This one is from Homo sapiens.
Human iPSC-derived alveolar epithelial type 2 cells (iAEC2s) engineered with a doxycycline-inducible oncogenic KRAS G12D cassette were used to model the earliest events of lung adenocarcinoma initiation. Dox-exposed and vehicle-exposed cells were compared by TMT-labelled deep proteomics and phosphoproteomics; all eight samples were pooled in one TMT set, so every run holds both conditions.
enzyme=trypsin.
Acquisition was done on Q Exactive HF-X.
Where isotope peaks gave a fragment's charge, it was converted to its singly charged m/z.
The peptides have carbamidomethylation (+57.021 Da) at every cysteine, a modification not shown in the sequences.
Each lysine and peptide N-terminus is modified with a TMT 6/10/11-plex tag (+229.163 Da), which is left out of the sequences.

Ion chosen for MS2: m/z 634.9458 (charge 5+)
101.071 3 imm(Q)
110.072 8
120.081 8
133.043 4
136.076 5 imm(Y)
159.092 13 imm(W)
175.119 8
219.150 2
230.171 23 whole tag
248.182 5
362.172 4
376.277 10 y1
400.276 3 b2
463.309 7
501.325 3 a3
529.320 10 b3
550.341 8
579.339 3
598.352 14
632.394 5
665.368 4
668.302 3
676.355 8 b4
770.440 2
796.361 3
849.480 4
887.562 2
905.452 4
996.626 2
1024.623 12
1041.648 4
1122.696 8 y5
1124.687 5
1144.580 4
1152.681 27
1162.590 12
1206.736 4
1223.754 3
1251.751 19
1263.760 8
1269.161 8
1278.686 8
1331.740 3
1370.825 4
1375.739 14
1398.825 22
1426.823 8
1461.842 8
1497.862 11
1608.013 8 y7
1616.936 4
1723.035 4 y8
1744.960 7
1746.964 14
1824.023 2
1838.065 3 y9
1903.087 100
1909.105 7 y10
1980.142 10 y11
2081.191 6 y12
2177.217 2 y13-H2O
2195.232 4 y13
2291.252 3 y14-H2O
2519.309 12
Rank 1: LGEM(ox)WNNTAADDKQPYEKK (prob. 0.99)
Mods: oxidation on M4 | Molecular formula: C129[13C]16H228N30[15N]4O42S | Calculated monoisotopic mass: 3169.6889 Da | Error: +1.2 ppm | Cleavages seen: 12 of 18 | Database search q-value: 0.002 | Protein match: High mobility group protein B1 (HMGB1, P09429) | Taxon: Homo sapiens | Observed mass: 3169.693 Da